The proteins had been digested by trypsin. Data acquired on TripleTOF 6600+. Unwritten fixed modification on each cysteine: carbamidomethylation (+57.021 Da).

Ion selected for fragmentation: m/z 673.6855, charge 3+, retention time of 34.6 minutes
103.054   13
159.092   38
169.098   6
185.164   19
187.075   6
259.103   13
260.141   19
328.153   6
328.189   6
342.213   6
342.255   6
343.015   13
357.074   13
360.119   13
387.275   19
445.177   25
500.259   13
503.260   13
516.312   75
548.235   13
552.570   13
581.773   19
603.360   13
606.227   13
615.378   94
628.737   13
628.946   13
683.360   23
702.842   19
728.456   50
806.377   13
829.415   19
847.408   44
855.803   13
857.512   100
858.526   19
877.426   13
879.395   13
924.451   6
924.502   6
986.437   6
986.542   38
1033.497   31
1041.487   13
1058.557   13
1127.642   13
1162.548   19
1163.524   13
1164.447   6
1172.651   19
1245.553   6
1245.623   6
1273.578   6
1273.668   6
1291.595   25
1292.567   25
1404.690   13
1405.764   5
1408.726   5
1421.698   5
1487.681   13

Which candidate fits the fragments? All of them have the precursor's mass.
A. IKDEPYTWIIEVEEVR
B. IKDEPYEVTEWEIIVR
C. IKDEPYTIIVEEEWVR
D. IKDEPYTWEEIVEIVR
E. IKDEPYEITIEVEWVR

Final answer: D, IKDEPYTWEEIVEIVR.

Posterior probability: 0.99
Peak identities: 857.512 -> y7, 615.378 -> y5, 516.312 -> y4, 728.456 -> y6, 847.408 -> b7, 159.092 -> immonium W, 986.542 -> y8, 1033.497 -> b8, 1291.595 -> b10, 387.275 -> y3, 581.773 -> b9^2, 702.842 -> b11^2, 829.415 -> b7-H2O, 1162.548 -> b9, 1172.651 -> y9, 1404.690 -> b11, 1273.578 -> b10-H2O, 1273.668 -> y10